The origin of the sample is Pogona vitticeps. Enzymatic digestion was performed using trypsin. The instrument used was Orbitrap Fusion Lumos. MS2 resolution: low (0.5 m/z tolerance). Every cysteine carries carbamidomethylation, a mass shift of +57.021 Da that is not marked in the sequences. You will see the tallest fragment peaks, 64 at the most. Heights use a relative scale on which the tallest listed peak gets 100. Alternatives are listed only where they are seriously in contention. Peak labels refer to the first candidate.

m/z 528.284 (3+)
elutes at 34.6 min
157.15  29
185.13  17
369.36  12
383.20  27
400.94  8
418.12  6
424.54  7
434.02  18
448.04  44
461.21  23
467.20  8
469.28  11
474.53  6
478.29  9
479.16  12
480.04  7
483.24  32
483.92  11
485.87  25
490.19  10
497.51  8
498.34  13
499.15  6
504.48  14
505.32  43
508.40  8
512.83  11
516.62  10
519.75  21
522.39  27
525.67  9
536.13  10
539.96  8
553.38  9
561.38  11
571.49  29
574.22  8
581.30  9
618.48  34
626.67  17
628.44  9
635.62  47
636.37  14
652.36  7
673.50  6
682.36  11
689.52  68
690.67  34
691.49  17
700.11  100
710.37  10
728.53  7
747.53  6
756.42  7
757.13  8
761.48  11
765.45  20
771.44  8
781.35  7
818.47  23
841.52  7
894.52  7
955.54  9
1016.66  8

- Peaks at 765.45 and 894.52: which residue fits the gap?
  Taking the difference yields 129.07, in agreement with glutamate (E), residue mass 129.04.

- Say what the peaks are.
  505.32: y(4), 618.48: y(5), 689.52: y(6), 818.47: y(7), 955.54: y(8), 478.29: y(8) 2+, 536.13: y(9) 2+, 571.49: y(10) 2+, 635.62: y(11) 2+, 700.11: y(12) 2+, 467.20: y(12) 3+, 756.42: y(13) 2+, 185.13: b(2), 628.44: b(6), 765.45: b(7), 383.20: b(7) 2+, 894.52: b(8), 448.04: b(8) 2+, 483.24: b(9) 2+, 539.96: b(10) 2+, 400.94: y(7)-H2O 2+, 157.15: a(2), 522.39: precursor-H2O 3+, 690.67: y(6) 13C

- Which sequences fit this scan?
  1. ALEKADHEALAMRK	confident

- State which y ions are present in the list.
  y4, y5, y6, y7, y8, y9, y10, y11, y12 and y13.

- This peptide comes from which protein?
  Endoplasmic reticulum transmembrane protein (BCAP31, A0A6J0TJQ0), residues 202 to 215.